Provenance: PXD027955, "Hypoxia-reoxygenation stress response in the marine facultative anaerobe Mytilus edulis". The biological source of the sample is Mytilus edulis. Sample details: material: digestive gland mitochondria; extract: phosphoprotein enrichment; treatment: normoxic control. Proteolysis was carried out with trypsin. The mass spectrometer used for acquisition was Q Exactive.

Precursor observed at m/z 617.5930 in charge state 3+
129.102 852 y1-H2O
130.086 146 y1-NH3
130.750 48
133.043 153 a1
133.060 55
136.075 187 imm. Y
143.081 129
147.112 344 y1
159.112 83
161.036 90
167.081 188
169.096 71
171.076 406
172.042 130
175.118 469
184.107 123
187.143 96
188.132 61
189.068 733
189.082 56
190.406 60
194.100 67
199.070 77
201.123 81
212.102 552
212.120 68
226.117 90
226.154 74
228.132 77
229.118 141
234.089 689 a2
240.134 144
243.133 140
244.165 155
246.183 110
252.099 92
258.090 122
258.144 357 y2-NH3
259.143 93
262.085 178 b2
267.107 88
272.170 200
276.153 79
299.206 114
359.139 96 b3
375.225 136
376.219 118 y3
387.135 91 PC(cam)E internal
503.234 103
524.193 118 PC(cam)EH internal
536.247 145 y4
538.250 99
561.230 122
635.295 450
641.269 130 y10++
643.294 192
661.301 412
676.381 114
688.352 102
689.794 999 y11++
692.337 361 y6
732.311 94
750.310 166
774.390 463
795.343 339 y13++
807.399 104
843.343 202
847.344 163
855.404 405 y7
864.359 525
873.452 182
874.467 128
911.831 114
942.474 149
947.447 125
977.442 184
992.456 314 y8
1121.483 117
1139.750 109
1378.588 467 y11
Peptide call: C(cam)TPNPC(cam)EHYGVC(cam)TQK (0.99)
Modified residues: carbamidomethylation on C1, carbamidomethylation on C6 and carbamidomethylation on C12
Chemical formula: C75H115N23O26S3
Calculated mass: 1849.7546 Da
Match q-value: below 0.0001
Precursor neutral mass: 1849.757 Da
Order not fixed by the main ion series: C1-T2, C6-E7, G10-V11, T13-Q14